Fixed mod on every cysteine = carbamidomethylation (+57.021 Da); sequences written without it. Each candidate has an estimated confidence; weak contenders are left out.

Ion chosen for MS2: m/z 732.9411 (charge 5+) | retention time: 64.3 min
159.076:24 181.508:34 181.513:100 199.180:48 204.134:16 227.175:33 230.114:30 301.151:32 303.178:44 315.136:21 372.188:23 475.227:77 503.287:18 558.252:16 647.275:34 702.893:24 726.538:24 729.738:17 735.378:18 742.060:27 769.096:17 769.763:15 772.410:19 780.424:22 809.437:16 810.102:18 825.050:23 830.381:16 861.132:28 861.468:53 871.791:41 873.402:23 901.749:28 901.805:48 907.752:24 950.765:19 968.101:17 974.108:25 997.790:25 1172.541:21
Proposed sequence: SAAAAADLAAETEALLQALHTAAAHGGADGDGDGDGDAGR
Confidence: fairly high, 90%
Modifications: none
Formula: C148H234N48O61
Calculated mass: 3659.6684 Da
Intensity explained: 31%
Protein match: Damage-control phosphatase ARMT1-like metal-binding domain-containing protein (CHLRE_03g154700v5, A0A2K3DVZ1)
Organism: Chlamydomonas reinhardtii
Order taken from the database: S1-A2, A6-D7, L8-T12, A14-D33, G34-D35, G36-D37, A38-R40
Ion assignments: 475.227 is y5 | 303.178 is y3 | 647.275 is y7 | 301.151 is b4 | 230.114 is b3 | 159.076 is b2 | 372.188 is b5 | 873.402 is y28³⁺ | 1172.541 is b13 | 315.136 is y7-H2O²⁺ | 558.252 is b7 | 830.381 is y27³⁺

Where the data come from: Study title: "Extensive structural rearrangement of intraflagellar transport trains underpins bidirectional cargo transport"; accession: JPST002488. The sample was prepared from Chlamydomonas reinhardtii. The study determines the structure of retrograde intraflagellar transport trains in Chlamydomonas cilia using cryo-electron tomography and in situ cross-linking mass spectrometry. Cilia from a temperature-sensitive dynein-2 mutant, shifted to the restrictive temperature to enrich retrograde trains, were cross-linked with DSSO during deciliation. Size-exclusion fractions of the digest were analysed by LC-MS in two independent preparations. Protease: trypsin. Run on Orbitrap Eclipse.